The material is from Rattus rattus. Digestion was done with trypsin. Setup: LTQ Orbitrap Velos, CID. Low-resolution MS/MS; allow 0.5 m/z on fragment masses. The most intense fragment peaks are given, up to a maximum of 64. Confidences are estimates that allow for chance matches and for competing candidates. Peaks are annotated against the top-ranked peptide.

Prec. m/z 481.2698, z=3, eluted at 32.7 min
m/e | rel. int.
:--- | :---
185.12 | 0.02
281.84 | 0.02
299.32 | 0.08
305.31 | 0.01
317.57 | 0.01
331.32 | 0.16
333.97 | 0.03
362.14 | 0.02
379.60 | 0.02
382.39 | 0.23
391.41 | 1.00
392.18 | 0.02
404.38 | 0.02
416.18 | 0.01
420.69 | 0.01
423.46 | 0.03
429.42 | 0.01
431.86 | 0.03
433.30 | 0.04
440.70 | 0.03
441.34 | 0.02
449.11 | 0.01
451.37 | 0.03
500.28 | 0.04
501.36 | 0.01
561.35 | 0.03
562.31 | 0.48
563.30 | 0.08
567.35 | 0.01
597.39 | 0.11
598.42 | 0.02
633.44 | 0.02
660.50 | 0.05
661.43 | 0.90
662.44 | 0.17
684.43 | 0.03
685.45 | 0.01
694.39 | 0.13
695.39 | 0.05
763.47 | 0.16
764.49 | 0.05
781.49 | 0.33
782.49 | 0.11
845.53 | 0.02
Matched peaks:
- 500.28: y4+
- 597.39: y5+
- 299.32: y5++
- 684.43: y6+
- 781.49: y7+
- 391.41: y7++
- 440.70: y8++
- 433.30: b2+
- 562.31: b3+
- 661.43: b4+
- 331.32: b4++
- 845.53: b6+
- 423.46: b6++
- 763.47: y7-H2O+
- 382.39: y7-H2O++
- 431.86: y8-H2O++
- 501.36: y4+ isotope
- 563.30: b3+ isotope
- 598.42: y5+ isotope
- 662.44: b4+ isotope
- 685.45: y6+ isotope
- 764.49: y7-H2O+ isotope
- 782.49: y7+ isotope
Peptide: (+304.21)-GAEVPSPPVER - high
Chemical formula: C56[13C]7H104N17[15N]O20
Monoisotopic mass: 1440.7879 Da
Cleavages seen: 6 of 10
Protein match: Zinc phosphodiesterase ELAC protein 2 (Elac2, Q8CGS5)
Location: 612-622